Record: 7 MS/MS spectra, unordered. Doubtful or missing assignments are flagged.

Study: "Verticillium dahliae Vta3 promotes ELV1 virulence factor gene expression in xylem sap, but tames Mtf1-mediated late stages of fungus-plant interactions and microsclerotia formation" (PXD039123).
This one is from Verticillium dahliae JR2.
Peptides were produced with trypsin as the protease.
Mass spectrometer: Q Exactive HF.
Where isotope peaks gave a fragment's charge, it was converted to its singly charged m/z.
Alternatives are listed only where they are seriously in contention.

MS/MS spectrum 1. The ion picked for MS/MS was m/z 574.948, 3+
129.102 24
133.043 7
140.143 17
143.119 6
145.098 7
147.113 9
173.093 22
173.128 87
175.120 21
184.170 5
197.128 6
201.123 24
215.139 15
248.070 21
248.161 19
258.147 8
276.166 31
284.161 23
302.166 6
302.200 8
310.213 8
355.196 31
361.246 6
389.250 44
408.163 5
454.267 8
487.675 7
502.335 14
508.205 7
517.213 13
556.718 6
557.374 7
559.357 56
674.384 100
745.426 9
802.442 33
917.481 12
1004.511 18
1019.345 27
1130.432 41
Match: SLTAVSC[Carbamidomethyl]SDGAN[Deamidated]GLITR [very strong]
Organism: Verticillium dahliae
Order taken from the database: S1-L2, A4-C7
Peak assignments: 674.384 y6; 173.128 a2; 559.357 y5; 389.250 y3; 802.442 y8; 355.196 b4-H2O; 276.166 y2; 201.123 b2; 284.161 b3-H2O; 173.093 int TA; 175.120 y1; 248.070 int SC[Carbamidomethyl]; 1004.511 y10; 215.139 int LT; 502.335 y4; 917.481 y9; 745.426 y7; 454.267 b5-H2O; 258.147 int AVS; 145.098 int TA-CO; 133.043 imm(C(cam)); 197.128 int LT-H2O; 302.166 b3

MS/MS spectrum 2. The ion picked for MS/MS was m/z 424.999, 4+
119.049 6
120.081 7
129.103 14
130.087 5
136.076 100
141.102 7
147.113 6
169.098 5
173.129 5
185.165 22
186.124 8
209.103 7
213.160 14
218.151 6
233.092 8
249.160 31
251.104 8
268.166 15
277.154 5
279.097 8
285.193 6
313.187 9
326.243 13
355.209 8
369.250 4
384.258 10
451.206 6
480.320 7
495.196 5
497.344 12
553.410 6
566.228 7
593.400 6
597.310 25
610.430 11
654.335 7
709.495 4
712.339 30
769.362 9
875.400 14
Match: [Carbamidomethyl]-VKVLLVLYDGGQHAK [weak]; or VK[Carbamidomethyl]VLLVLYDGGQHAK [very weak]
Peak assignments (best match): 136.076 imm(Y); 249.160 int LY-CO; 712.339 y7; 597.310 y6; 185.165 int VL-CO; 268.166 b2-NH3; 129.103 a1; 213.160 int VL; 875.400 y8; 326.243 int VLL; 497.344 b4; 610.430 b5; 384.258 b3; 251.104 int YD-CO; 279.097 int YD; 355.209 y3; 480.320 b4-NH3; 209.103 int HA; 147.113 y1; 218.151 y2; 285.193 b2; 593.400 b5-NH3; 277.154 int LY; 130.087 y1-NH3; 709.495 b6

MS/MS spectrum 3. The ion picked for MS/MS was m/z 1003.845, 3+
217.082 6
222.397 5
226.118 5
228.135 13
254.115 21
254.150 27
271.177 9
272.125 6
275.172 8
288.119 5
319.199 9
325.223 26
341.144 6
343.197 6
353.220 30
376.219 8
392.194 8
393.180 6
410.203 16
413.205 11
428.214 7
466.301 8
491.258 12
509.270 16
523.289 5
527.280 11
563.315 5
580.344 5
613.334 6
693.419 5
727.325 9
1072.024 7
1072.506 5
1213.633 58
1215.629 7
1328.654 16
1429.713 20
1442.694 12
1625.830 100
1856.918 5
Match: SSPVGVINLSEATEPVTDGPNKFFFTAK[Carbamidomethyl] [very weak]; or SSPVGVINLSEATEPVTDGPNK[Carbamidomethyl]FFFTAK [very weak]
Peak assignments (best match): 1625.830 y14; 1213.633 y10; 353.220 int PVGV; 254.150 int PVG; 254.115 b3-H2O; 1429.713 y12; 410.203 b5-H2O; 509.270 b6-H2O; 1328.654 y11; 228.135 int IN; 527.280 b6; 413.205 int PVTD; 376.219 y3; 275.172 y2; 466.301 int PVGVI; 428.214 b5; 1072.024 y19 2+; 217.082 int SE; 272.125 b3; 288.119 int SEA; 523.289 y4; 580.344 int PVGVIN

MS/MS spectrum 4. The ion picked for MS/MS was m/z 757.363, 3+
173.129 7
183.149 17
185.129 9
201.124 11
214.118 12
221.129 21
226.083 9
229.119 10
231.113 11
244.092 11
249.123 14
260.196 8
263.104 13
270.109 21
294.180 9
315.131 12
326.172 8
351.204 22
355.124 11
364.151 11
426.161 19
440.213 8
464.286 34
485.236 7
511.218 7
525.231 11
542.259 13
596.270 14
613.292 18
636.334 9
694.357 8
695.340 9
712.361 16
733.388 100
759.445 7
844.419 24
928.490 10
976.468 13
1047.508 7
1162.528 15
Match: QNEAVAVFTFDADQPGDLGFK with an M+1 precursor [very strong]
Organism: Verticillium dahliae
Order taken from the database: Q1-V5, F8-F10, D13-Q14, G16-D17, F20-K21
Peak assignments: 733.388 y7; 464.286 y4; 844.419 y8-NH3; 351.204 y3; 270.109 int PGD; 221.129 int FT-CO; 426.161 b4-NH3; 613.292 b6; 712.361 b7; 1162.528 y11; 596.270 b6-NH3; 249.123 int FT; 976.468 y9; 542.259 b5; 263.104 int FD; 315.131 int NEA; 201.124 int DL-CO; 364.151 int TFD; 231.113 int FT-H2O; 244.092 int NE; 355.124 b3-NH3; 525.231 b5-NH3; 229.119 int DL; 226.083 b2-NH3; 695.340 b7-NH3; 294.180 y2; 636.334 y6; 440.213 int PGDLG; 694.357 b7-H2O; 511.218 int FTFD; 1047.508 y10

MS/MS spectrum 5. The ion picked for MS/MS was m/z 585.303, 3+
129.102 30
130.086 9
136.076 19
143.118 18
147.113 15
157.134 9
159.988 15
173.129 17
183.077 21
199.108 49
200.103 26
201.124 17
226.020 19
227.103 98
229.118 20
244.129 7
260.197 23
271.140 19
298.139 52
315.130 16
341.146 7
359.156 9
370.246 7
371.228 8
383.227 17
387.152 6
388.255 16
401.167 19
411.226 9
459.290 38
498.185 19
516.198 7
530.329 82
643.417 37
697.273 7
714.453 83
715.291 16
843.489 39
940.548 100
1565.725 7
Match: AQDN[Deamidated]GVEVPEAIAAQLK [strong]
Organism: Verticillium dahliae
Order taken from the database: A1-Q2, N4-E7
Peak assignments: 940.548 y9; 227.103 int PE; 714.453 y7; 530.329 y5; 298.139 int PEA; 199.108 int PE-CO; 843.489 y8; 459.290 y4; 643.417 y6; 129.102 y1-H2O; 200.103 b2; 260.197 y2; 183.077 b2-NH3; 229.118 int VE; 401.167 int N[Deamidated]GVE; 271.140 int AAQ; 201.124 int VE-CO; 715.291 b7; 388.255 y3; 315.130 b3; 147.113 y1; 411.226 int PEAI; 130.086 y1-NH3; 371.228 y3-NH3; 697.273 b7-H2O; 370.246 y3-H2O; 387.152 int DN[Deamidated]GV

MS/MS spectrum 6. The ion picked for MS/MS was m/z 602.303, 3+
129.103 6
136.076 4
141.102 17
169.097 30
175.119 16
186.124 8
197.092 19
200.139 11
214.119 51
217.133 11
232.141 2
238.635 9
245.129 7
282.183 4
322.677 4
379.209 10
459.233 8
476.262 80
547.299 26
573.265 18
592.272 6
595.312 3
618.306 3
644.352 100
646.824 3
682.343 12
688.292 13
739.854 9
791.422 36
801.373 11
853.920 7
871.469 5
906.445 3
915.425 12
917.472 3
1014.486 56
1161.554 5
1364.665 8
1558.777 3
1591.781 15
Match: not identified

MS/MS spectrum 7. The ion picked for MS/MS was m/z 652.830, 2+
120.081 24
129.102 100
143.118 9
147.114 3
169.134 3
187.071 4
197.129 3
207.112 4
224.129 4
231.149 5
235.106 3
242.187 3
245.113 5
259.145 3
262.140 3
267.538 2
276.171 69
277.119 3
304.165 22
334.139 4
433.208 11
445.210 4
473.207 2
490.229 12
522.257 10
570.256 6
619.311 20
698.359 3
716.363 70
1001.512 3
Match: [Carbamidomethyl]-VFEGVPPPYDK [moderate]
Peak assignments: 129.102 a1; 716.363 y6; 276.171 a2; 120.081 imm(F); 304.165 b2; 619.311 y5; 490.229 b4; 433.208 b3; 522.257 y4; 570.256 int PPPYD; 245.113 y2-NH3; 187.071 int EG; 334.139 int FEG; 262.140 y2; 698.359 y6-H2O; 169.134 int VP-CO; 147.114 y1; 277.119 int FE; 197.129 int VP; 473.207 int PPYD